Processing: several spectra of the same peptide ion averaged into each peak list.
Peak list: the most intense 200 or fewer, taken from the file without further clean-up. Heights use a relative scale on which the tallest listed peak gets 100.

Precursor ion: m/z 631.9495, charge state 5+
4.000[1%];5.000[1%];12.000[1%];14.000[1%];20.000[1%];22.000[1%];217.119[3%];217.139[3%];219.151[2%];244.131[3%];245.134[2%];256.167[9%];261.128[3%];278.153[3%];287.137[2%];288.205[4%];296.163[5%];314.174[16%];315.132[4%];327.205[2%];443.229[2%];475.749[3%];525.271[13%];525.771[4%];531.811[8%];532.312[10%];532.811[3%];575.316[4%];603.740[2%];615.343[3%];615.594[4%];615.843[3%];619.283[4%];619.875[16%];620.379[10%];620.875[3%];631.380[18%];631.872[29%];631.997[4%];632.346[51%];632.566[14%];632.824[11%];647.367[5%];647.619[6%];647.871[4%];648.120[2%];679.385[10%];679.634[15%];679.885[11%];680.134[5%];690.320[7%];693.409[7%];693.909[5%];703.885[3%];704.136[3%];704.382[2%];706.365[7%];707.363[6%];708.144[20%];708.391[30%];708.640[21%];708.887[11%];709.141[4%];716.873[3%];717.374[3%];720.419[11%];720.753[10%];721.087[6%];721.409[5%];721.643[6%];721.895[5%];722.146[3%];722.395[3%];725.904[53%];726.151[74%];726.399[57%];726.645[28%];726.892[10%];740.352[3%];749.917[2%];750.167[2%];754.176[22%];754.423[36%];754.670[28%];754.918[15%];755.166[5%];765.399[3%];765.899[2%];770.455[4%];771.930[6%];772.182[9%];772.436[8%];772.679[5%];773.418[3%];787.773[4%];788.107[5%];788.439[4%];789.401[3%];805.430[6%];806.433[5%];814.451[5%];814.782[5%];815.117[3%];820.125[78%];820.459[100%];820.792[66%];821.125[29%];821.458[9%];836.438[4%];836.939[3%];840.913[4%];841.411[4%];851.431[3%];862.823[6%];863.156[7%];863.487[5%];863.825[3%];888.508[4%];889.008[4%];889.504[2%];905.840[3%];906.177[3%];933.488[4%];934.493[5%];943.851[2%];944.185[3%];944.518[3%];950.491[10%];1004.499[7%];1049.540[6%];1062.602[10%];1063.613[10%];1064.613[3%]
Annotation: b3 256.167, b4 327.205, y12^2+ 619.875, y12^2+ iso1 620.379, y12^2+ iso2 620.875, y13^2+ 693.409, y13^2+ iso1 693.909, y20^3+ 720.419, y20^3+ iso1 720.753, y20^3+ iso2 721.087, y22^3+ 787.773, y22^3+ iso1 788.107, y22^3+ iso2 788.439, y23^3+ 820.125, y23^3+ iso1 820.459, y23^3+ iso2 820.792, y23^3+ iso3 821.125, b17^2+ 836.438, b17^2+ iso1 836.939, y24^3+ 862.823, y24^3+ iso1 863.156, y24^3+ iso2 863.487, y24^3+ iso3 863.825, y17^2+ 888.508, y17^2+ iso1 889.008, y17^2+ iso2 889.504, y27^3+ 943.851, y27^3+ iso1 944.185, y27^3+ iso2 944.518
Likeliest peptide: AAIADGAKPSDLNRPGHVFPLRAQAGGVLTR
Match probability: 90%
Runners-up: none in contention
Bonds covered: 10 of 30 | Protein match: 3,4-dihydroxy-2-butanone 4-phosphate synthase (ribB, P0A7J0) | Stretches of unproven order: A1-I3, D5-A7, S10-D11, L12-R14, P15-H17, P20-R31

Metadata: The sample is from Escherichia coli. The data were collected using HCD fragmentation.